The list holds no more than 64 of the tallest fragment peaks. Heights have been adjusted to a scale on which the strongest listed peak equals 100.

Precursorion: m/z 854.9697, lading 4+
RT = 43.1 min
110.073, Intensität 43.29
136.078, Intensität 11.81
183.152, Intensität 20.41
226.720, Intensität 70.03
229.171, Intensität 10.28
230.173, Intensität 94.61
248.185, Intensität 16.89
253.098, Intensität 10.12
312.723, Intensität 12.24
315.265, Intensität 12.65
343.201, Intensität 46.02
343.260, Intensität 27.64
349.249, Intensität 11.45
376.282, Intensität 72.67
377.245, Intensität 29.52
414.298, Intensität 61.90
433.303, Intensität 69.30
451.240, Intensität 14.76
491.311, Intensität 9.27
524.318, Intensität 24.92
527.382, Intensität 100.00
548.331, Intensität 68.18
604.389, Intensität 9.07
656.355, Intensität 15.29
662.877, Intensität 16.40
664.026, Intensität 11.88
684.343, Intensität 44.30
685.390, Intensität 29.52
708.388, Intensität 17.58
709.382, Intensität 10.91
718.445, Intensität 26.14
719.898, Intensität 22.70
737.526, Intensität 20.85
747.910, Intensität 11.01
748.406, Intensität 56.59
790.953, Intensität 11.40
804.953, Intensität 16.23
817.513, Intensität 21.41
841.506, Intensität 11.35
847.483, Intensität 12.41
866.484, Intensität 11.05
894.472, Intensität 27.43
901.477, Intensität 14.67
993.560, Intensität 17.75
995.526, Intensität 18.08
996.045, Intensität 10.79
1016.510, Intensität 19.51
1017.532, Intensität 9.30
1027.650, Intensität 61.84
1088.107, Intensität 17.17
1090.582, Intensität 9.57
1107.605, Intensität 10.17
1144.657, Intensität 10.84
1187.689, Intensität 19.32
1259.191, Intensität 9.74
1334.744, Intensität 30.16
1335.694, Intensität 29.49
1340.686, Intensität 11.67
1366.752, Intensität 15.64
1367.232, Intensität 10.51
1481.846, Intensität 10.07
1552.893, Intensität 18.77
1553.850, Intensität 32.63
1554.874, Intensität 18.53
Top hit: [TMT6plex]-IAIPITTTANSDFRPAFEIIDTDHDGK[TMT6plex] (99%)
PTMs: a TMT 6/10/11-plex tag on the N-terminus and a TMT 6/10/11-plex tag on K27; Precursor mass error: +13.7 ppm; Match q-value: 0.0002; Source protein: CP1 (AXX17_At5g48260, A0A178UBD1); Protein positions: 7-33; Precursor neutral mass: 3415.850 Da
Identified fragments:
- 376.282: y1
- 433.303: y2
- 548.331: y3
- 685.390: y4
- 343.201: y4^2
- 901.477: y6
- 451.240: y6^2
- 1016.510: y7
- 995.526: y15^2
- 664.026: y15^3
- 1340.686: y22^2
- 343.260: b1
- 414.298: b2
- 527.382: b3
- 737.526: b5
- 1088.107: b18^2
- 1144.657: b19^2
- 1366.752: b23^2
- 315.265: a1
- 253.098: int(DH)
- 110.073: imm(H)
- 230.173: intact tag
- 1367.232: b23^2 isotope

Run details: The sample comes from Arabidopsis thaliana. Sample conditions: material: whole seedlings. Protease for the digest: trypsin. Peptides were fragmented with HCD and the spectra were recorded on Q Exactive.